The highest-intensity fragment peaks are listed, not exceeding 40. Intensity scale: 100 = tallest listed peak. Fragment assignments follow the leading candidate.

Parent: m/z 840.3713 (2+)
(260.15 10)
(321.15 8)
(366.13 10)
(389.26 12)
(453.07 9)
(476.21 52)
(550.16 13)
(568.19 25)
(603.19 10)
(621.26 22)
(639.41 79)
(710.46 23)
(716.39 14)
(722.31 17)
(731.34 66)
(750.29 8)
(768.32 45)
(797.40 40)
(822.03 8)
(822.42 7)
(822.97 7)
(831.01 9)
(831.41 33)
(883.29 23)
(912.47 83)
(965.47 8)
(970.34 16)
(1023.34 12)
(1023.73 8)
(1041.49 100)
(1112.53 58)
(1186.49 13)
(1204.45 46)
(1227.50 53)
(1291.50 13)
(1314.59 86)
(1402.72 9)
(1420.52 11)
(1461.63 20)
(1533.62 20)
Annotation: 260.15 = y2 +LK, 389.26 = y3 +E, 476.21 = y4 +S, 639.41 = y5 +Y, 710.46 = y6 +A, 797.40 = y7 +S, 912.47 = y8 +D, 1041.49 = y9 +E, 1112.53 = y10 +A, 1227.50 = y11 +D, 1314.59 = y12 +S, 1461.63 = y13 +F, 731.34 = y13(2+), 366.13 = b3 +AFF, 453.07 = b4 +S, 568.19 = b5 +D, 768.32 = b7 +AE, 883.29 = b8 +D, 970.34 = b9 +S, 1204.45 = b11 +AY, 1291.50 = b12 +S, 1420.52 = b13 +E, 1533.62 = b14 +L, 722.31 = y13-H2O(2+), 550.16 = b5-H2O, 621.26 = b6-H2O, 750.29 = b7-H2O, 1023.34 = b10-H2O, 1186.49 = b11-H2O, 831.41 = precursor-H2O(2+)
Proposed peptide: AFFSDAEDSAYSELK
Posterior probability: 0.99
Molecular formula: C75H106N16O28
Theoretical neutral mass: 1678.7362 Da
Precursor mass error: -4.9 ppm
Intensity explained: 92%
Bonds covered: 13 of 14
Measured neutral mass: 1678.728 Da

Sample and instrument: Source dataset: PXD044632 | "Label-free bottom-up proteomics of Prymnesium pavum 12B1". The material is from Prymnesium parvum. Recorded for this sample: strain: 12B1; material: lyophilized cell pellet; extract: tryptic peptides (urea/SDS lysate). The digestion used trypsin. Spectra were recorded on Orbitrap Fusion using CID fragmentation. MS2 resolution: low (0.5 m/z tolerance).